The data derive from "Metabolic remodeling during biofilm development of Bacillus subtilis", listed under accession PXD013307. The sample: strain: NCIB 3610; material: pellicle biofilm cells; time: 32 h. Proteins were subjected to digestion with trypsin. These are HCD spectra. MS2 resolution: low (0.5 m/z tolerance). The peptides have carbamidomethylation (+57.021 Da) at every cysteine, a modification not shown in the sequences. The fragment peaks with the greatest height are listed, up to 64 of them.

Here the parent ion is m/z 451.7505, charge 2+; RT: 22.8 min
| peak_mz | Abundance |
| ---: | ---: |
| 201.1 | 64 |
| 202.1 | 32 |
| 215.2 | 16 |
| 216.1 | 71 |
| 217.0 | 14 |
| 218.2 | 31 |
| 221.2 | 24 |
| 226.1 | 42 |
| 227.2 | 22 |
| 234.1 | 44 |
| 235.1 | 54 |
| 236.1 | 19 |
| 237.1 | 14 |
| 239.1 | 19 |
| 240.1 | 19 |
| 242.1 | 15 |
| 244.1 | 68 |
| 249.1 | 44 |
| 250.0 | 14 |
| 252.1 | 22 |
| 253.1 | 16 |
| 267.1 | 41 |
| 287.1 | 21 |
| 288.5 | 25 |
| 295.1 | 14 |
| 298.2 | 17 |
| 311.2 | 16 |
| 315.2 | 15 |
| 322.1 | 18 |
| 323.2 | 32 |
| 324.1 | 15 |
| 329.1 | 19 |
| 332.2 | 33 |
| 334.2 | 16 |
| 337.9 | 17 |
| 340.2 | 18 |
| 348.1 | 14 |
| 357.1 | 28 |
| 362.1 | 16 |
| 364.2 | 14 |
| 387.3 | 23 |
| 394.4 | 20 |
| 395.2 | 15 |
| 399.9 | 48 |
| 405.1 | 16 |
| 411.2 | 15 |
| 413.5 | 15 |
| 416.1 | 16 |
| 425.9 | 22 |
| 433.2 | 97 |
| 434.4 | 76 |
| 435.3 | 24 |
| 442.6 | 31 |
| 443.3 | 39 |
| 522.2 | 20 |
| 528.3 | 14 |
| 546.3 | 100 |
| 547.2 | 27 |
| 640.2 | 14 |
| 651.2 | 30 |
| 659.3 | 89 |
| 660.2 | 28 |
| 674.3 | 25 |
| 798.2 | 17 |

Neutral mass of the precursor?
901.486 Da, where the mass equals 2 times (m/z − 1.00728).

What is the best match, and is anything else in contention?
NELLTNAK, 0.99

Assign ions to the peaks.
218.2 (y2) | 332.2 (y3) | 433.2 (y4) | 546.3 (y5) | 659.3 (y6) | 244.1 (b2) | 357.1 (b3) | 416.1 (y4-NH3) | 216.1 (a2) | 329.1 (a3) | 442.6 (parent-H2O++) | 547.2 (y5 M+1) | 660.2 (y6 M+1)

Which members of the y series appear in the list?
y2, y3, y4, y5 and y6.

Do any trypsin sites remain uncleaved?
None present.

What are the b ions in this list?
b2 and b3.

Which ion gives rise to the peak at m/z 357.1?
The ion b3 gives the peak at m/z 357.1; it corresponds to the first 3 residues (NEL), charge 1+.